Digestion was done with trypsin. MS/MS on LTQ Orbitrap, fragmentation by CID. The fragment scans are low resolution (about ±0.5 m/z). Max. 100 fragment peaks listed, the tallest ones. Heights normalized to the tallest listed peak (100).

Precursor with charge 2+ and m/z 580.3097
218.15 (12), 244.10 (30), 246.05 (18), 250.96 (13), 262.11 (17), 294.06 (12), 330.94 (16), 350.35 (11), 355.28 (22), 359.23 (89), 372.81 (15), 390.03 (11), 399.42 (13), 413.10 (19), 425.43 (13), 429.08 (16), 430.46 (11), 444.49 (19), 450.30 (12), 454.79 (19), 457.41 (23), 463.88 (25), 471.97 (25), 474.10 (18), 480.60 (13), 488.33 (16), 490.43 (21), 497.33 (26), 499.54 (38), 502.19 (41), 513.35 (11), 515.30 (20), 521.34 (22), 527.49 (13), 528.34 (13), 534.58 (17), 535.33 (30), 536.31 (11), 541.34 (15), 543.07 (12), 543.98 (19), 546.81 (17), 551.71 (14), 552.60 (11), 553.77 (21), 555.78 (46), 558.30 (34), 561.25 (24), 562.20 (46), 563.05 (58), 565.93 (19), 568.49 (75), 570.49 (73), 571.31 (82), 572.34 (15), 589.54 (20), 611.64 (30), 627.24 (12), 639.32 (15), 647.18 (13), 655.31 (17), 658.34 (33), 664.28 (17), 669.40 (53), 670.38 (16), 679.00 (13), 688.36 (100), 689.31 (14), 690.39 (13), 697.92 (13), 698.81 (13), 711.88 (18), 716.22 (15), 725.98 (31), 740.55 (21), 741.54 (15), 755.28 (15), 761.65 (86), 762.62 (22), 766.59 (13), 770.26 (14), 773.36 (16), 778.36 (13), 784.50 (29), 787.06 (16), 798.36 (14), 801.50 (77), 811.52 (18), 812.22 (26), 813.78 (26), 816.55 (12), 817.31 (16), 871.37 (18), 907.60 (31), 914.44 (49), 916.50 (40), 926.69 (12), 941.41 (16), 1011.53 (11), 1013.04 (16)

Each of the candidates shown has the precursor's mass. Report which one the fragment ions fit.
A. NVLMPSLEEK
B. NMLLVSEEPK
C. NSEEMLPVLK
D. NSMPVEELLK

The peptide is NMLLVSEEPK (B). How many b and y ions does each candidate match? 4 for A, 16 for B, 5 for C and 6 for D.

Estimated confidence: 0.99
Fragment ions:
218.15  a2
244.10  y2
246.05  b2
359.23  b3
502.19  y4
658.34  b6
688.36  y6
689.31  y6+i
801.50  y7
914.44  y8
916.50  b8